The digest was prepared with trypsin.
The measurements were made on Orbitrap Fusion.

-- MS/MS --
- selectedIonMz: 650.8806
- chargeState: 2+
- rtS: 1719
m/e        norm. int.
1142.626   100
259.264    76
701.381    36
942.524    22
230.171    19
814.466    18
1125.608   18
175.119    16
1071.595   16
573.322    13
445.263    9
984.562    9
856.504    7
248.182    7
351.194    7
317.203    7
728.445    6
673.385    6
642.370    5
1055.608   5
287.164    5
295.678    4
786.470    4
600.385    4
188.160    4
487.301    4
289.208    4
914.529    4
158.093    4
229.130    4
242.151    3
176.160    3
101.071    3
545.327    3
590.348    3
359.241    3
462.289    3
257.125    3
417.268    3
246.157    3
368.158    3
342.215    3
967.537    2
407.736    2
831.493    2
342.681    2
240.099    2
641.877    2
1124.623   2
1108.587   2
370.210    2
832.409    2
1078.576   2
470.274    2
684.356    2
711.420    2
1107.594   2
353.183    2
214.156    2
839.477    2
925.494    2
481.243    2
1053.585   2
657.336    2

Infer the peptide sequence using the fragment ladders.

Converting the precursor at m/z 650.8806 (2+) to neutral mass gives 1299.747 Da.

The y-ion series, read from the C-terminus, with a start of 19.018 (water plus a proton):
y1 175.119: +156.101 = R
y2 246.157: +71.038 = A
y3 359.241: +113.084 = L/I
y4 487.301: +128.060 = Q
y5 600.385: +113.084 = L/I
y6 728.445: +128.060 = Q
y7 856.504: +128.059 = Q
y8 984.562: +128.058 = Q
From the last y ion to the whole peptide (MH+): 316.19 = S with the terminal +229.16

b series, N-terminal end first, starting from the mass of a proton (1.007):
b1 317.203: +316.196 = S with the terminal +229.16
b2 445.263: +128.060 = Q
b3 573.322: +128.059 = Q
b4 701.381: +128.059 = Q
b5 814.466: +113.085 = L/I
b6 942.524: +128.058 = Q
b7 1055.608: +113.084 = L/I
Spacing between the final b ion and MH+ minus water: 227.14 = a gap (could be A + R, or L/I + N, or Q + V, in either order)

For the matched peptide, (+229.16)-SQQQIQLAR, the calculated mass is 1299.746 Da. Caveat: nothing in these steps tells L from I.

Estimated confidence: high
Peak annotations: {"Q immonium": 101.071, "y1-NH3": 158.093, "y1": 175.119, "y2-NH3": 229.130, "whole tag": 230.171, "y2": 246.157, "a1": 289.208, "b1": 317.203, "y3-NH3": 342.215, "y3": 359.241, "QQI internal": 370.210, "a2": 417.268, "b2": 445.263, "y4-NH3": 470.274, "y4": 487.301, "a3": 545.327, "b3": 573.322, "y5": 600.385, "p-H2O²⁺": 641.877, "p-NH3²⁺": 642.370, "a4": 673.385, "b4-NH3": 684.356, "b4": 701.381, "y6-NH3": 711.420, "y6": 728.445, "a5": 786.470, "b5": 814.466, "y7-NH3": 839.477, "y7": 856.504, "a6": 914.529, "b6-NH3": 925.494, "b6": 942.524, "y8-NH3": 967.537, "y8": 984.562, "b7": 1055.608}